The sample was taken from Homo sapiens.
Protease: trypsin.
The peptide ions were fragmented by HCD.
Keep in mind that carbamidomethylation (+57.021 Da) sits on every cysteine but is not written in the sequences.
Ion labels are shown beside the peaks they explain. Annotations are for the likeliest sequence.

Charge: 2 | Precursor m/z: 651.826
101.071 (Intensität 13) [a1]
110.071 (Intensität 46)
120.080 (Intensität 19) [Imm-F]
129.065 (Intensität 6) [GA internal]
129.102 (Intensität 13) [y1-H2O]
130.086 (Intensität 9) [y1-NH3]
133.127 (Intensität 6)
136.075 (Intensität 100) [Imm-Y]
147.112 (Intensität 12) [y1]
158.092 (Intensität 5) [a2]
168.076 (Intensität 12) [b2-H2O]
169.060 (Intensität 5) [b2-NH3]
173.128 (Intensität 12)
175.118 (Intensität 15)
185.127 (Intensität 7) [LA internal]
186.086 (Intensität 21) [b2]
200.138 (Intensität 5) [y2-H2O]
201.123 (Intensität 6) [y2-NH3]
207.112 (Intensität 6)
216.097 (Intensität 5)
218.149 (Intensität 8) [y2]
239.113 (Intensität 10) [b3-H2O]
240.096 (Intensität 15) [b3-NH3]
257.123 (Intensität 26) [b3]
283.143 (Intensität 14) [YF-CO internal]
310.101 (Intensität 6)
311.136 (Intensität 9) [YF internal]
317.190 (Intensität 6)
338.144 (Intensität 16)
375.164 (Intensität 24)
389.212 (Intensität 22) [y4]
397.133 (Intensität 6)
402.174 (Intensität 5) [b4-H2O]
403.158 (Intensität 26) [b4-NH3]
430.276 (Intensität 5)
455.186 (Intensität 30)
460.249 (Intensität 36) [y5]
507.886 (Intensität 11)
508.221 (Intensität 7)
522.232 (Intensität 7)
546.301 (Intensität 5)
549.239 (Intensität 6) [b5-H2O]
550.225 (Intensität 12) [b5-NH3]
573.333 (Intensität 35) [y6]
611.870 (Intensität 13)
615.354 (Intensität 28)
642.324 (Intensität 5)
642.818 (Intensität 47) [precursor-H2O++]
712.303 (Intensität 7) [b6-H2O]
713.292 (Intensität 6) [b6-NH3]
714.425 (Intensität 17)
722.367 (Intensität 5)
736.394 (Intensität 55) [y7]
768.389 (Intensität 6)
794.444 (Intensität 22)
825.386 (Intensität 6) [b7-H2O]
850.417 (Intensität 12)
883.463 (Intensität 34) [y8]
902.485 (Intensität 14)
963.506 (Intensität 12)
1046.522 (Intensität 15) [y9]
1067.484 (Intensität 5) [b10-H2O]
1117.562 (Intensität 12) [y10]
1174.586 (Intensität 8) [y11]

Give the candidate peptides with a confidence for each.
* QGAYFYLAGNAK [0.99]

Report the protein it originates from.
NADPH-dependent diflavin oxidoreductase 1 (NDOR1, Q9UHB4), residues 542 to 553.

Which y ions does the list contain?
y1, y2, y4, y5, y6, y7, y8, y9, y10 and y11.

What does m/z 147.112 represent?
The annotation at m/z 147.112 is y1, which stands for the last residue (K), charge 1+.

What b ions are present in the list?
b2 and b3.